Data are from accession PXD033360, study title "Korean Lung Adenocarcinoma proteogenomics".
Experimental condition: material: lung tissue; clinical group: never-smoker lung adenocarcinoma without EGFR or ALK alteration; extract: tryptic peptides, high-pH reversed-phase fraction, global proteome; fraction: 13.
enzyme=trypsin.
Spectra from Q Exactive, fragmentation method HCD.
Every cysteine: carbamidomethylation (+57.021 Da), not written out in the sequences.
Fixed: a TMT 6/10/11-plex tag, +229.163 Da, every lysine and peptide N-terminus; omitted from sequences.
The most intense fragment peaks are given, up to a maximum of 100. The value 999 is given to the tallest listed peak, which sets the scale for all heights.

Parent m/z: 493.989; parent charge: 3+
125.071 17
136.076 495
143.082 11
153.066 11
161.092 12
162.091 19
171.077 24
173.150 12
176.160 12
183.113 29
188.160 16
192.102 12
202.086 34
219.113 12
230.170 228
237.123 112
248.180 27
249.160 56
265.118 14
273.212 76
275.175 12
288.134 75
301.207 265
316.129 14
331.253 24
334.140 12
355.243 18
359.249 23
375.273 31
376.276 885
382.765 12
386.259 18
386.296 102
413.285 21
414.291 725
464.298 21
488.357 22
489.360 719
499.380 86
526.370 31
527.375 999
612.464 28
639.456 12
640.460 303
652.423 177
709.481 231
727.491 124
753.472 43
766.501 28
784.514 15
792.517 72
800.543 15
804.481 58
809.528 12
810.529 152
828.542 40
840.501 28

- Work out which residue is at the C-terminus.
  Residue: lysine (K).

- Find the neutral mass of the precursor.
  By the relation M = (m/z − 1.00728) × 3, M is 1478.945 Da.

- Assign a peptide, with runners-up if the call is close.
  ALLLSTYIK
Posterior probability: 99%

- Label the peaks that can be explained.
  * 136.076 = immonium Y
* 230.170 = tag ion
* 237.123 = internal TY-CO
* 265.118 = internal TY
* 273.212 = a1
* 301.207 = b1
* 359.249 = y1-NH3
* 376.276 = y1
* 386.296 = a2
* 414.291 = b2
* 489.360 = y2
* 499.380 = a3
* 527.375 = b3
* 612.464 = a4
* 640.460 = b4
* 652.423 = y3
* 709.481 = b5-H2O
* 727.491 = b5
* 753.472 = y4
* 800.543 = a6
* 810.529 = b6-H2O
* 828.542 = b6
* 840.501 = y5

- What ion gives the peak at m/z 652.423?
  The peak at m/z 652.423 is assigned to y3, which represents the last 3 residues (YIK), charge 1+.

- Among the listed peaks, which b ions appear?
  b1, b2, b3, b4, b5 and b6.

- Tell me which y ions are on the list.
  y1, y2, y3, y4 and y5.

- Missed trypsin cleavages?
  Missed sites: 0.